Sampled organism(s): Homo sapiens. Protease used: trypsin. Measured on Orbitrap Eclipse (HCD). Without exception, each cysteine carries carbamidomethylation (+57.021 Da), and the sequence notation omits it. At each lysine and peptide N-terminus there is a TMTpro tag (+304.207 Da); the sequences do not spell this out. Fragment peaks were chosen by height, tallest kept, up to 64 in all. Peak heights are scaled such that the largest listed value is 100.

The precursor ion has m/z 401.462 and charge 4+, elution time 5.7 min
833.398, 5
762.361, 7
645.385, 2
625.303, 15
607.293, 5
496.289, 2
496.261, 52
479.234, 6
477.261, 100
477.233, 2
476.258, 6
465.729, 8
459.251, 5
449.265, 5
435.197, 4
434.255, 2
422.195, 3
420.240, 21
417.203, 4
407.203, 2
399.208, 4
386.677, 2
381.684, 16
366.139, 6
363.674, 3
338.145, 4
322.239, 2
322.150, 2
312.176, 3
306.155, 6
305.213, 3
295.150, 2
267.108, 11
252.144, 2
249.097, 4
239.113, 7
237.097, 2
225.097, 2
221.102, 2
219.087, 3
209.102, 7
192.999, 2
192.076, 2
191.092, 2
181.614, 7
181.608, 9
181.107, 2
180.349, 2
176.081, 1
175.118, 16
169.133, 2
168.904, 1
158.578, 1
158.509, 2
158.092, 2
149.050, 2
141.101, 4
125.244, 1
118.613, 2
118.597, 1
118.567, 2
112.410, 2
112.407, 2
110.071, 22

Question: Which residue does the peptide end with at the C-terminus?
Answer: Arginine, R.

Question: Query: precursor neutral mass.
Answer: 1601.819 Da. Working: subtract the proton mass 1.00728 from the m/z, then multiply by 4.

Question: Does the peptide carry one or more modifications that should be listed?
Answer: The answer is no.

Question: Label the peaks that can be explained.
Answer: 477.26 b2, 496.26 y4, 110.07 H immonium, 420.24 b1, 381.68 y6++, 175.12 y1, 625.30 y5, 267.11 internal HE, 465.73 y8++, 762.36 y6, 209.10 internal AH, 239.11 internal HE-CO, 306.16 internal PAH, 479.23 y4-NH3, 449.27 a2, 833.40 y7, 459.25 b2-H2O, 607.29 y5-H2O, 417.20 y7++, 338.15 internal AHE, 249.10 internal HE-H2O, 435.20 internal PAHE, 399.21 y3, 305.21 whole tag, 312.18 y2, 225.10 internal SH, 295.15 y2-NH3, 158.09 y1-NH3, 181.11 internal AH-CO, 322.15 internal PSH

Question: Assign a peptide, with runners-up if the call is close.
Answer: DGPVPAHEPSHR, 99%